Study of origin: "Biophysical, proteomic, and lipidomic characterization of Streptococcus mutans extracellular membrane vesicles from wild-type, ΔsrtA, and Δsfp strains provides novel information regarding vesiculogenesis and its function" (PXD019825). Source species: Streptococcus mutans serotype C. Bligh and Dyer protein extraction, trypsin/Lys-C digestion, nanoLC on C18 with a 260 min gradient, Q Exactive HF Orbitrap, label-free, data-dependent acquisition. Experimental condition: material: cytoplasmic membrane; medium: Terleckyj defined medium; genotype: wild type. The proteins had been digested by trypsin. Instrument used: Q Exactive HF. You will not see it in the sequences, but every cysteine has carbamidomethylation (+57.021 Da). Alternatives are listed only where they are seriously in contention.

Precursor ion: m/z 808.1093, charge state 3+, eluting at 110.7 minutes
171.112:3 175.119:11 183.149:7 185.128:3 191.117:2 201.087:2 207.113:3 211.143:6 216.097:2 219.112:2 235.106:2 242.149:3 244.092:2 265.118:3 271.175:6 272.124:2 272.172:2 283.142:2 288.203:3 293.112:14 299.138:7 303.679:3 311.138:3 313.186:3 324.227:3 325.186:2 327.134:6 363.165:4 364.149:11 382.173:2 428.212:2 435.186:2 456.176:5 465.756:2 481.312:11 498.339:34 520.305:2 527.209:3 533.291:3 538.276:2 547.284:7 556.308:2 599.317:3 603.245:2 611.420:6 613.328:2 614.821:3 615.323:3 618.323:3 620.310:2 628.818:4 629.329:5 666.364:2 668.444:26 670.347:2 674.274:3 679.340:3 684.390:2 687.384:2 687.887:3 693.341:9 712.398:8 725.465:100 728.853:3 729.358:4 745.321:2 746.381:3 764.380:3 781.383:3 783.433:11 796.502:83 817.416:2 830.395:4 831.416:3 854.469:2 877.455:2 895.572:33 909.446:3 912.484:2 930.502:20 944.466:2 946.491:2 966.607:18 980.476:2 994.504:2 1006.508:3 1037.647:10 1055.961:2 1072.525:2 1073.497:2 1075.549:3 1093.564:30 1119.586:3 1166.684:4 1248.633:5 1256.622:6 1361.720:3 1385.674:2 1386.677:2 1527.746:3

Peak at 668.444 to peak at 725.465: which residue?
A difference of 57.021 is observed; it matches glycine (G), residue mass 57.021.

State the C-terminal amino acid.
Arginine (R)

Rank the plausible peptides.
LAQDKGVAFYYEAAVAGGIPILR
P(correct): 99%

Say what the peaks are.
VA internal: 171.11
y1: 175.12
IP-CO internal: 183.15
b2: 185.13
AF-CO internal: 191.12
EA internal: 201.09
IP internal: 211.14
QD-CO internal: 216.10
AF internal: 219.11
AAV internal: 242.15
QD internal: 244.09
YE-CO internal: 265.12
y2-NH3: 271.18
EAA internal: 272.12
FY-CO internal: 283.14
y2: 288.20
YE internal: 293.11
YY-CO internal: 299.14
FY internal: 311.14
b3: 313.19
IPI internal: 324.23
GGIP internal: 325.19
YY internal: 327.13
YEA internal: 364.15
AFY internal: 382.17
b4: 428.21
YEAA internal: 435.19
YYE internal: 456.18
b9++: 465.76
y4-NH3: 481.31
y4: 498.34
YYEA internal: 527.21
b10-H2O++: 538.28
b10++: 547.28
b5: 556.31
FYYE internal: 603.25
y5: 611.42
b6: 613.33
b11-NH3++: 620.31
b11++: 628.82
y6: 668.44
b12++: 693.34
b7: 712.40
y7: 725.47
b13++: 728.85
b13++ M+1: 729.36
b14++: 764.38
b8: 783.43
y8: 796.50
y9: 895.57
b9-H2O: 912.48
b9: 930.50
y10: 966.61
y11: 1037.65
b10-H2O: 1075.55
b10: 1093.56
y21++: 1119.59
y12: 1166.68
b11: 1256.62
b12: 1385.67
b12 M+1: 1386.68
b14: 1527.75

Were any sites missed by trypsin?
Number missed: 1, directly after K5.

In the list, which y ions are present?
y1, y2, y4, y5, y6, y7, y8, y9, y10, y11, y12 and y21.

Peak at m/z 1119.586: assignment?
The peak at m/z 1119.586 comes from y21++, that is, the last 21 residues (QDKGVAFYYEAAVAGGIPILR), charge 2+.

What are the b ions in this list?
b2, b3, b4, b5, b6, b7, b8, b9, b10, b11, b12, b13 and b14.